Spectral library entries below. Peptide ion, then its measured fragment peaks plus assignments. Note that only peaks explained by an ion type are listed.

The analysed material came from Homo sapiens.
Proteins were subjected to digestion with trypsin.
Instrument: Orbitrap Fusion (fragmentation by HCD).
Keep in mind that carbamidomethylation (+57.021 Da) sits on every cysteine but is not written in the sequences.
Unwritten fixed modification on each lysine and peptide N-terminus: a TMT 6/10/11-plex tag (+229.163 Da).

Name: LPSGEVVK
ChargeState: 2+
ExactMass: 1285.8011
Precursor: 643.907
peaks:
- [230.1694, 100, "cleaved tag"]
- [376.2744, 53, "y1"]
- [475.3421, 28, "y2"]
- [574.4101, 21, "y3"]
- [584.3596, 3, "b4"]
- [634.9005, 33, "p-H2O 2+"]
- [685.4085, 4, "a5"]
- [695.3862, 4, "b5-H2O"]
- [703.4529, 7, "y4"]
- [713.4016, 22, "b5"]
- [784.4739, 8, "a6"]
- [794.4540, 4, "b6-H2O"]
- [812.4699, 19, "b6"]
- [911.5375, 15, "b7"]
P(correct): 0.90

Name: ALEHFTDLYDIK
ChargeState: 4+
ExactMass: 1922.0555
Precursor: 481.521
peaks:
- [120.0803, 91, "immonium F"]
- [136.0752, 73, "immonium Y"]
- [230.1698, 39, "cleaved tag"]
- [340.6986, 33, "b4 2+"]
- [364.1501, 5, "internal FTD"]
- [376.2745, 100, "y1"]
- [414.2296, 13, "b5 2+"]
- [414.2913, 5, "b2"]
- [455.7524, 9, "b6-H2O 2+"]
- [464.7574, 7, "b6 2+"]
- [489.3564, 17, "y2"]
- [513.2642, 14, "b7-H2O 2+"]
- [522.2693, 79, "b7 2+"]
- [543.3326, 36, "b3"]
- [604.3832, 12, "y3"]
- [680.3942, 24, "b4"]
P(correct): 0.99

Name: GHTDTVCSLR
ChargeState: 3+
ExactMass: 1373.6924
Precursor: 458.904
peaks:
- [133.0425, 17, "immonium C(cam)"]
- [158.0918, 19, "y1-NH3"]
- [173.1282, 21, "internal TV-CO"]
- [175.1184, 72, "y1"]
- [189.0869, 9, "internal TD-CO"]
- [201.1231, 8, "internal TV"]
- [212.6284, 62, "b2 2+"]
- [217.0818, 12, "internal TD"]
- [220.0741, 7, "internal CS-CO"]
- [230.1689, 27, "cleaved tag"]
- [248.0676, 11, "internal CS"]
- [254.1465, 31, "b3-H2O 2+"]
- [259.1969, 5, "a1"]
- [263.1526, 21, "b3 2+"]
- [271.1750, 11, "y2-NH3"]
- [287.1909, 36, "b1"]
- [288.2003, 13, "y2"]
- [311.6601, 47, "b4-H2O 2+"]
- [320.6653, 90, "b4 2+"]
- [343.1425, 9, "internal TVC-H2O"]
- [358.2100, 8, "y3-NH3"]
- [361.1544, 6, "internal TVC"]
- [362.1842, 43, "b5-H2O 2+"]
- [371.1890, 20, "b5 2+"]
- [375.2339, 32, "y3"]
- [396.2540, 36, "a2"]
- [424.2496, 76, "b2"]
- [517.2509, 7, "y4-H2O"]
- [518.2385, 18, "y4-NH3"]
- [525.2984, 7, "b3"]
- [535.2641, 100, "y4"]
- [622.3146, 7, "b4-H2O"]
- [634.3331, 34, "y5"]
- [640.3223, 22, "b4"]
- [723.3576, 8, "b5-H2O"]
- [735.3798, 39, "y6"]
- [850.4058, 14, "y7"]
P(correct): 0.99

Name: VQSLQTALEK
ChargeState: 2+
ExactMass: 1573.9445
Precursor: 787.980
peaks:
- [230.1696, 100, "cleaved tag"]
- [301.2430, 27, "a1"]
- [329.2376, 38, "b1"]
- [376.2745, 35, "y1"]
- [429.2986, 4, "a2"]
- [457.2966, 28, "b2"]
- [505.3182, 19, "y2"]
- [516.3320, 9, "a3"]
- [526.3175, 4, "b3-H2O"]
- [544.3283, 26, "b3"]
- [618.4036, 15, "y3"]
- [629.4156, 9, "a4"]
- [639.4018, 3, "b4-H2O"]
- [657.4123, 20, "b4"]
- [689.4416, 16, "y4"]
- [757.4764, 6, "a5"]
- [778.9748, 5, "p-H2O 2+"]
- [779.4704, 12, "p-NH3 2+"]
- [785.4710, 25, "b5"]
- [790.4831, 20, "y5"]
- [868.5089, 4, "b6-H2O"]
- [886.5125, 14, "b6"]
- [901.5173, 5, "y6-NH3"]
- [918.5446, 14, "y6"]
- [939.5352, 5, "b7-H2O"]
- [957.5557, 16, "b7"]
- [1031.6321, 10, "y7"]
- [1070.6268, 9, "b8"]
- [1118.6517, 13, "y8"]
- [1199.6871, 9, "b9"]
- [1229.7029, 6, "y9-NH3"]
- [1246.7118, 15, "y9"]
P(correct): 0.99

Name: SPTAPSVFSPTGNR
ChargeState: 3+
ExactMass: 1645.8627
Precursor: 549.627
peaks:
- [120.0804, 69, "immonium F"]
- [157.0964, 14, "internal PS-CO"]
- [158.0921, 5, "y1-NH3"]
- [167.0808, 30, "internal PS-H2O"]
- [171.1122, 5, "internal PT-CO"]
- [175.1185, 20, "y1"]
- [185.0913, 20, "internal PS"]
- [199.1074, 6, "internal PT"]
- [207.1126, 8, "internal FS-CO"]
- [230.1697, 24, "cleaved tag"]
- [235.1072, 8, "internal FS"]
- [266.1499, 9, "internal PSV-H2O"]
- [272.1349, 4, "y2-NH3"]
- [272.6448, 19, "y5 2+"]
- [284.1602, 5, "internal PSV"]
- [289.2057, 6, "a1"]
- [317.2013, 32, "b1"]
- [329.1553, 5, "y3-NH3"]
- [346.1833, 10, "y3"]
- [430.2058, 4, "y4-NH3"]
- [447.2295, 22, "y4"]
- [487.3092, 8, "a3"]
- [497.2899, 15, "b3-H2O"]
- [515.3015, 38, "b3"]
- [526.2737, 4, "y5-H2O"]
- [527.2559, 13, "y5-NH3"]
- [544.2819, 69, "y5"]
- [558.3436, 28, "a4"]
- [568.3292, 7, "b4-H2O"]
- [586.3378, 100, "b4"]
- [614.2858, 5, "y6-NH3"]
- [631.3139, 50, "y6"]
- [742.4325, 8, "a6"]
- [752.4125, 43, "b6-H2O"]
- [760.3765, 7, "y7-H2O"]
- [770.4221, 38, "b6"]
- [778.3816, 59, "y7"]
- [841.4946, 12, "a7"]
- [851.4792, 4, "b7-H2O"]
- [869.4913, 17, "b7"]
- [877.4545, 8, "y8"]
- [964.4820, 15, "y9"]
- [1061.5249, 4, "y10"]
P(correct): 0.99